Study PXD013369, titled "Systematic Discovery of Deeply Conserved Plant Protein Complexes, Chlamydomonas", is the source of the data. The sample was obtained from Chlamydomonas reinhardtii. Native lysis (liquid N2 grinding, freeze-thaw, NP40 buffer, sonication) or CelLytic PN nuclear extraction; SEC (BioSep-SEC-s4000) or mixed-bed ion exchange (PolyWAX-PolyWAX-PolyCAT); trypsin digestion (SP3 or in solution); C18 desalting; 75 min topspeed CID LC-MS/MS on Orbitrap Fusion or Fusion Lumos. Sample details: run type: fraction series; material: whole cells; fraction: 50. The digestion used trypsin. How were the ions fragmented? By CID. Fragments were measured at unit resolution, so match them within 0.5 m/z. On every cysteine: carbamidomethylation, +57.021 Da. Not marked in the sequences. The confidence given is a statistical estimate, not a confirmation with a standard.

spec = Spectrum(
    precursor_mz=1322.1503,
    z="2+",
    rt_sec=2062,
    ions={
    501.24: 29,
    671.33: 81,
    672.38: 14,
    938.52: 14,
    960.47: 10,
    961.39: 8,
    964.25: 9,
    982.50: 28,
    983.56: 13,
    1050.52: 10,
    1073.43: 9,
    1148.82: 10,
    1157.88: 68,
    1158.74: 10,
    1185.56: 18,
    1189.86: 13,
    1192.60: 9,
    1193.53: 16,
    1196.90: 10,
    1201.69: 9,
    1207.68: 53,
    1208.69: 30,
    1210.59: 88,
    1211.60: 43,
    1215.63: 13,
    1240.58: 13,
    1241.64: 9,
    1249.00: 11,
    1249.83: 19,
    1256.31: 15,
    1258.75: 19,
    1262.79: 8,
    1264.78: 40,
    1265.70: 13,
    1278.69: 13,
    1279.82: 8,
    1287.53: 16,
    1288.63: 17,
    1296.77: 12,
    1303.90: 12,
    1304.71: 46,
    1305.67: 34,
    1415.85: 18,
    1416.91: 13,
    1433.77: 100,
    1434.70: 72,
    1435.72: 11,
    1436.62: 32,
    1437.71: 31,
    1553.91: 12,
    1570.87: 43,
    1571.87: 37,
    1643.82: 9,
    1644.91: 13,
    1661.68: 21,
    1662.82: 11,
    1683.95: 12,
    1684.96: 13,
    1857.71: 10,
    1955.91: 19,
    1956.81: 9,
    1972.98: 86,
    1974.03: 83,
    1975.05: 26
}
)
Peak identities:
m/z 1433.77: y14
m/z 1210.59: b11
m/z 1972.98: b18
m/z 1974.03: b18+i
m/z 671.33: y7
m/z 1434.70: y14+i
m/z 1157.88: y22(2+)
m/z 1207.68: y12
m/z 1211.60: b11+i
m/z 1570.87: y15
m/z 1264.78: y24(2+)
m/z 1571.87: y15+i
m/z 1436.62: b13
m/z 1437.71: b13+i
m/z 1208.69: y12+i
m/z 501.24: y5
m/z 982.50: y10
m/z 1661.68: b15
m/z 1955.91: b18-NH3
m/z 1415.85: y14-H2O
m/z 1193.53: b11-NH3
m/z 672.38: y7+i
m/z 983.56: y10+i
m/z 1684.96: y16+i
m/z 1416.91: y14-H2O+i
m/z 1683.95: y16
m/z 1662.82: b15+i
m/z 960.47: b9
m/z 1050.52: y20(2+)
m/z 1643.82: b15-H2O
m/z 964.25: y18(2+)
m/z 1956.81: b18-NH3+i
m/z 1073.43: b10
m/z 1192.60: b11-H2O
Best match: DVDTNTANEIHPEPKPVDGLPEGAK
Certainty: 99%
Modified residues: none | Formula: C113H179N31O42 | Theoretical neutral mass: 2642.2824 Da | Precursor error: +1.4 ppm | Explained intensity: 72% | Protein match: RCC1-like domain-containing protein (CHLRE_12g498450v5, A8JGJ7) | Neutral mass: 2642.286 Da